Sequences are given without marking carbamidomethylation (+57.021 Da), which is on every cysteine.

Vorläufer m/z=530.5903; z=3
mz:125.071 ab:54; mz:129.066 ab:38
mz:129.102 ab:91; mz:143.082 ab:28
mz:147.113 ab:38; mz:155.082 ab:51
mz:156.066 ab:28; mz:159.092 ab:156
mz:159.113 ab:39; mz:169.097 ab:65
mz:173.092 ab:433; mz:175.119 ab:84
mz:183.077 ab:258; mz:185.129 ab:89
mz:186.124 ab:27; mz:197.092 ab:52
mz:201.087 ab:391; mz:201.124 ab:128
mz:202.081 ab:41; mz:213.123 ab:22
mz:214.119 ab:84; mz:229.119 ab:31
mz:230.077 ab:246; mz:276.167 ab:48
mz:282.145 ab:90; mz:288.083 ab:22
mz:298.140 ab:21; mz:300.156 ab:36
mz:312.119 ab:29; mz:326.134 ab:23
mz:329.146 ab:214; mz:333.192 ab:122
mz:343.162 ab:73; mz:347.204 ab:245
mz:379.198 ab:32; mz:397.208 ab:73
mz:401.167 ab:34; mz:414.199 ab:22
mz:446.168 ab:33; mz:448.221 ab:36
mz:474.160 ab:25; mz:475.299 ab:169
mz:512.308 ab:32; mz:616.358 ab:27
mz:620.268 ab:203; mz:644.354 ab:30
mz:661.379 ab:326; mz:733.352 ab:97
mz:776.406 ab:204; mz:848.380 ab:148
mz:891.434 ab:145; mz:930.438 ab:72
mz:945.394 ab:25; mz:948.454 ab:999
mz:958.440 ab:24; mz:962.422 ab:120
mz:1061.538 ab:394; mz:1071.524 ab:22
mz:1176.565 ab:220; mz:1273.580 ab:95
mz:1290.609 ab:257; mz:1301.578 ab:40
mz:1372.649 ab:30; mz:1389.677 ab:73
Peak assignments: 175.12 (y1 +R); 276.17 (y2 +T); 347.20 (y3 +A); 475.30 (y4 +K); 661.38 (y5 +W); 776.41 (y6 +D); 891.43 (y7 +D); 948.45 (y8 +G); 1061.54 (y9 +I); 1176.57 (y10 +D); 1290.61 (y11 +N); 1389.68 (y12 +V); 201.09 (b2 +[Delta:H(2)C(2)]-SS); 300.16 (b3 +V); 414.20 (b4 +N); 644.35 (y5-17); 930.44 (y8-18); 1273.58 (y11-17); 1372.65 (y12-17); 183.08 (b2-18); 282.15 (b3-18); 173.09 (a2); 186.12 (internal VN-28); 201.12 (internal DI-28); 202.08 (internal ND-28); 214.12 (internal VN); 229.12 (internal DI); 230.08 (internal ND); 288.08 (internal GDD); 329.15 (internal VND); 343.16 (internal NDI); 401.17 (internal DIGD); 474.16 (internal GDDW); 159.09 (Imm-W)
Call: [Delta:H(2)C(2)]-SSVNDIGDDWKATR (85%) / none of these (15%)
Theoretical neutral mass: 1588.7481 Da; Source protein: Avidin (AVD, P02701); Location: 125-138; Stretches of unproven order: S1-S2

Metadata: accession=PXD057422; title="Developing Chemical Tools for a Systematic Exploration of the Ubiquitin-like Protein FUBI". Sample from Homo sapiens. Experimental condition: strain: HEK293T; material: cell lysate pulldown; extract: neutravidin affinity pulldown. The proteins had been digested by trypsin. MS used: Orbitrap Exploris 480. These are deconvoluted peaks, so an ion of higher charge, the precursor included, can appear at its 1+ m/z.